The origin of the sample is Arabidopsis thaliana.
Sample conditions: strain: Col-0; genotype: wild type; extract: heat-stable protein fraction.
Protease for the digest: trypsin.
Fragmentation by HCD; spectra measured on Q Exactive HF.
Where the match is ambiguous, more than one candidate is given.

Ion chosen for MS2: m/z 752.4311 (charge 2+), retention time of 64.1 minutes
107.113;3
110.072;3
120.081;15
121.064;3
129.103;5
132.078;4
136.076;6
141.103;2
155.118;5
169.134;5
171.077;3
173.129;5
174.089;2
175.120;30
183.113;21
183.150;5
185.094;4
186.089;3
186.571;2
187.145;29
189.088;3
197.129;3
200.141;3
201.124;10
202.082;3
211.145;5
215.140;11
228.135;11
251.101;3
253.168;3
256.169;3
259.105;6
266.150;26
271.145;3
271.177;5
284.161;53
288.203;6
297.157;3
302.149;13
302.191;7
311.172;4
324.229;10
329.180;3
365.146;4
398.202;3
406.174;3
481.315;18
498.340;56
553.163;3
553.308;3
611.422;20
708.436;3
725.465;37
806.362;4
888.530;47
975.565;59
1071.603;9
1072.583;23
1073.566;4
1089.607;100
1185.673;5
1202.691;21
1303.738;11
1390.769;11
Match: ISTLNSYNLPILR
Probability correct: 0.99
Precursor mass error: +1.3 ppm
Matched intensity: 83%
Bonds covered: 11 of 12
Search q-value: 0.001
Protein: 12S seed storage protein CRB (CRB, P15456)
Location: 300-312
Protein's organism: Arabidopsis thaliana
Order taken from the database: P10-I11
Identified fragments:
y1+	175.120
y2+	288.203
y4+	498.340
y5+	611.422
y6+	725.465
y7+	888.530
y8+	975.565
y9+	1089.607
y10+	1202.691
y11+	1303.738
y12+	1390.769
b2+	201.124
y2-NH3+	271.177
y4-NH3+	481.315
y6-NH3+	708.436
y9-H2O+	1071.603
y9-NH3+	1072.583
y10-NH3+	1185.673
b2-H2O+	183.113
b3-H2O+	284.161
a2+	173.129
internal-ST-H2O	171.077
internal-NS-CO	174.089
internal-LP-CO	183.150
internal-TL-CO	187.145
internal-ST	189.088
internal-TL-H2O	197.129
internal-LN-CO	200.141
internal-NS	202.082
internal-LP	211.145
internal-TL	215.140
internal-LN	228.135
internal-SY	251.101
internal-TLN-H2O	311.172
internal-LPI	324.229
internal-TLN	329.180
internal-NSY	365.146
Y immonium	136.076